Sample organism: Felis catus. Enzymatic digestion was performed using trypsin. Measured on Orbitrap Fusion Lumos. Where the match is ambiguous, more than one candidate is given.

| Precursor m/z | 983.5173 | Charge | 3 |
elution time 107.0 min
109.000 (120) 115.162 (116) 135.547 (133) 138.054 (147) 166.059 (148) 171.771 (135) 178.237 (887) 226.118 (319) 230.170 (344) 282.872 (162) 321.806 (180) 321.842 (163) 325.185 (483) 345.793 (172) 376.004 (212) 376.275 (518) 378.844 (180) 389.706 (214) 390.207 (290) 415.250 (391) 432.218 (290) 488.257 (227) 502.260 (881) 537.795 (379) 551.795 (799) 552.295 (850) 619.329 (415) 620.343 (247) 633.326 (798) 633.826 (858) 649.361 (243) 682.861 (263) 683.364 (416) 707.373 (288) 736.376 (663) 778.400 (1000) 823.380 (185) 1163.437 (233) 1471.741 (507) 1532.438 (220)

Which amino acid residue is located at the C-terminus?
The residue is lysine (K).

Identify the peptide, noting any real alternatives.
1) (tmt)-GQPHEPQVYVLPPAQEELSEN(deam)K(tmt) (very strong)

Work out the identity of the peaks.
| m/z | ion |
|---|---|
| 226.118 | internal-QP |
| 230.170 | whole tag |
| 325.185 | b4²⁺ |
| 376.275 | y1 |
| 389.706 | b5²⁺ |
| 415.250 | b2 |
| 502.260 | b7²⁺ |
| 551.795 | b8²⁺ |
| 552.295 | b8²⁺ iso1 |
| 620.343 | y3 |
| 633.326 | b9²⁺ |
| 633.826 | b9²⁺ iso1 |
| 649.361 | b4 |
| 682.861 | b10²⁺ |
| 683.364 | b10²⁺ iso1 |
| 707.373 | y4 |
| 736.376 | y11²⁺ |
| 778.400 | b5 |
| 1471.741 | y11 |

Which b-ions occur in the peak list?
b2, b4, b5, b7, b8, b9 and b10.